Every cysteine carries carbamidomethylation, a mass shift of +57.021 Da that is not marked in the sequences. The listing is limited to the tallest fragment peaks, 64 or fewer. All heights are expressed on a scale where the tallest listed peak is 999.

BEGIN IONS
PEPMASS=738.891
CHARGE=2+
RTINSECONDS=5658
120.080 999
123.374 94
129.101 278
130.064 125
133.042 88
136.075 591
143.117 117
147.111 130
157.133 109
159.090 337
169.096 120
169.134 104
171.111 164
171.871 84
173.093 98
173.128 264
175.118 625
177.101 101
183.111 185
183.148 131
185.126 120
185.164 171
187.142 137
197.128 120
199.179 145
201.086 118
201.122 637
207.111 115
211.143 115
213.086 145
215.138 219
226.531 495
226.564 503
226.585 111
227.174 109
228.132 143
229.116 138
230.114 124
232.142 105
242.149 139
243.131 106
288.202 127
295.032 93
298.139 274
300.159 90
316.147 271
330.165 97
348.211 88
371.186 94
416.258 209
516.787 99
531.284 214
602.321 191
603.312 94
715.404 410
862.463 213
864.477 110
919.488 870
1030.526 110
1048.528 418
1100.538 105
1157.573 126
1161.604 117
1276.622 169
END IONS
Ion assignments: 175.118 y1, 416.258 y4, 531.284 y5, 602.321 y6, 715.404 y7, 862.463 y8, 919.488 y9, 1048.528 y10, 1161.604 y11, 201.122 b2, 316.147 b3, 1030.526 y10-H2O, 183.111 b2-H2O, 298.139 b3-H2O, 173.128 a2, 143.117 int VA-CO, 157.133 int LA-CO, 171.111 int VA, 185.126 int LA, 215.138 int LE-CO, 229.116 int DL, 242.149 int VAA, 243.131 int LE, 330.165 int TDL, 120.080 immonium F
Peptide call: VTDLEGFLADVAAR
Match probability: 0.99
Molecular formula: C65H105N17O22
Monoisotopic mass: 1475.7620 Da
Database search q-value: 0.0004
Neutral mass: 1475.767 Da

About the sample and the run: Proteins recovered from the wall material of a royal tomb were analysed by metaproteomics, without prior assumptions, to identify proteins and their taxonomic origins and so reconstruct the materials used in consecration rituals. One wall sample was prepared with short or long SDS-PAGE migration, with or without cysteine-modifying reagents. Sample conditions: material: tomb wall material. Proteins were cut into peptides with trypsin. Mass spectrometer used: Orbitrap Exploris 480.